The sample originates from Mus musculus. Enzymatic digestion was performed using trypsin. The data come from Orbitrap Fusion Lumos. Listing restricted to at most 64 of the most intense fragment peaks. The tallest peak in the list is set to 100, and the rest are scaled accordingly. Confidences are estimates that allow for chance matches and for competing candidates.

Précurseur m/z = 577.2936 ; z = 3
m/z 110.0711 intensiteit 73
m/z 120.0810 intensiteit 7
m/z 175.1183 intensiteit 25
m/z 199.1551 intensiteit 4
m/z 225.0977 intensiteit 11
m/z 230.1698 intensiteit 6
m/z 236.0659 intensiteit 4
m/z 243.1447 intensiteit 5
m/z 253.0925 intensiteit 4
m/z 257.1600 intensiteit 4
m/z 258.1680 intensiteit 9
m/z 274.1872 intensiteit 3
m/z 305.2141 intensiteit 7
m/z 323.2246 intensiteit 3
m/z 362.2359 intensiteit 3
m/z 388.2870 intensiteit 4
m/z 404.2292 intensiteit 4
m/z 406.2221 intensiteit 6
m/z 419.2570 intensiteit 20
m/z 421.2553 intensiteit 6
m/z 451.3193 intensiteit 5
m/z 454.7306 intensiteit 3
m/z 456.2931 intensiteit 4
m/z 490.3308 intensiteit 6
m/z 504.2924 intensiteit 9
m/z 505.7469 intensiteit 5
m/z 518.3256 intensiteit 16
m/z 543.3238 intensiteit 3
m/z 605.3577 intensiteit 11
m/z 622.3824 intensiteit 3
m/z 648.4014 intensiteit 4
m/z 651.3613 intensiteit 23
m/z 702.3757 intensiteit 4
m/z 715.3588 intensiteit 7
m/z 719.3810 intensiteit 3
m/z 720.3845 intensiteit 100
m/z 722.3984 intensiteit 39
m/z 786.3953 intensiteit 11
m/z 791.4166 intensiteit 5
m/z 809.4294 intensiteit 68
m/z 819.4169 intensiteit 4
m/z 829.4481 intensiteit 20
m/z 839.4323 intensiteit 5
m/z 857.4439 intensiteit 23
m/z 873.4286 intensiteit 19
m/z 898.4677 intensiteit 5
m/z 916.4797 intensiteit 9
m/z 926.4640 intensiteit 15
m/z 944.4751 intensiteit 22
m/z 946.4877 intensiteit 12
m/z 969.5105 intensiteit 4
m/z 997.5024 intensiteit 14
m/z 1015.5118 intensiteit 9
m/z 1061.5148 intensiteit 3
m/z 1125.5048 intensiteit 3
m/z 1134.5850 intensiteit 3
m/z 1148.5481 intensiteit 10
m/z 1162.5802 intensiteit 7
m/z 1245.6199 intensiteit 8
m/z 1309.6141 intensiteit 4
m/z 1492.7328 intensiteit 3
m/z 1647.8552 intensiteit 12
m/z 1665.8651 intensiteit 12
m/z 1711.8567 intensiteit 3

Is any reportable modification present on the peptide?
Yes, modified as follows: a TMTpro tag on the N-terminus and oxidation on M10.

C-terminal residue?
Arginine, i.e. R.

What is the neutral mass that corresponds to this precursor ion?
The value is 1728.859 Da, the product of (m/z − 1.00728) and 3.

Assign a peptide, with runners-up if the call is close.
(tmtpro)-GGVSDHSAFM(ox)FVR
Match confidence: 99%
Other candidates: none close

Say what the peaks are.
110.0711 = imm. H | 120.0810 = imm. F | 175.1183 = y1 | 225.0977 = internal HS | 253.0925 = internal DH | 257.1600 = y2-NH3 | 274.1872 = y2 | 305.2141 = whole tag | 362.2359 = b1 | 404.2292 = y3-NH3 | 419.2570 = b2 | 421.2553 = y3 | 490.3308 = a3 | 504.2924 = y4-CH4SO | 505.7469 = y8^2 | 518.3256 = b3 | 605.3577 = b4 | 651.3613 = y5-CH4SO | 702.3757 = b5-H2O | 715.3588 = y5 | 720.3845 = b5 | 722.3984 = y6-CH4SO | 786.3953 = y6 | 809.4294 = y7-CH4SO | 829.4481 = a6 | 839.4323 = b6-H2O | 857.4439 = b6 | 873.4286 = y7 | 916.4797 = a7 | 926.4640 = b7-H2O | 944.4751 = b7 | 946.4877 = y8-CH4SO | 997.5024 = b8-H2O | 1015.5118 = b8 | 1061.5148 = y9-CH4SO | 1125.5048 = y9 | 1134.5850 = a9 | 1148.5481 = y10-CH4SO | 1162.5802 = b9 | 1245.6199 = b10-CH4SO | 1309.6141 = b10

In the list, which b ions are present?
b1, b2, b3, b4, b5, b6, b7, b8, b9 and b10.